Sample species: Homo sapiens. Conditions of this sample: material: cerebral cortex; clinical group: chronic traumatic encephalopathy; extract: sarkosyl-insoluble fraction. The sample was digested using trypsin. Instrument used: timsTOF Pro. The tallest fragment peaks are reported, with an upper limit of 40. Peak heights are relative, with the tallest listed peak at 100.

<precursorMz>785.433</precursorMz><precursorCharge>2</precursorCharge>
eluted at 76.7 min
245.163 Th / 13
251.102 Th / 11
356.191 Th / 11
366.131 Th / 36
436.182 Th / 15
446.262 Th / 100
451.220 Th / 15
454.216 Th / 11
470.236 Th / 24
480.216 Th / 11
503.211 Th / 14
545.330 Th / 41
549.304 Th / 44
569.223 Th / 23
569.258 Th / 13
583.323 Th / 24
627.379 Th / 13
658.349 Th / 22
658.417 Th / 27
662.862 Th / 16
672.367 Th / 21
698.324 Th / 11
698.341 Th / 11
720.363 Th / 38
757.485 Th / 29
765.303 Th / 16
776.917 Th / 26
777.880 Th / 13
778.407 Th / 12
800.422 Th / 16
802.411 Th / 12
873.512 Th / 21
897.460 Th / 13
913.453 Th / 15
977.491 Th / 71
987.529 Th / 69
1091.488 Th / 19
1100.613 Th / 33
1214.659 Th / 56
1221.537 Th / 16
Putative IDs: {"LNQNLN(+0.98)DVLVGLEK": 0.99}
Protein match: Myc box-dependent-interacting protein 1 (BIN1, O00499)
Residues whose order the peaks leave open: L1-Q3, G11-K14
What each peak is: b3 (356.191), y4 (446.262), b4 (470.236), y5 (545.330), b5 (583.323), y6 (658.417), y12-H2O 2+ (662.862), b6 (698.341), y13-NH3 2+ (720.363), y7 (757.485), p-NH3 2+ (776.917), y9 (987.529), y10 (1100.613), y11 (1214.659)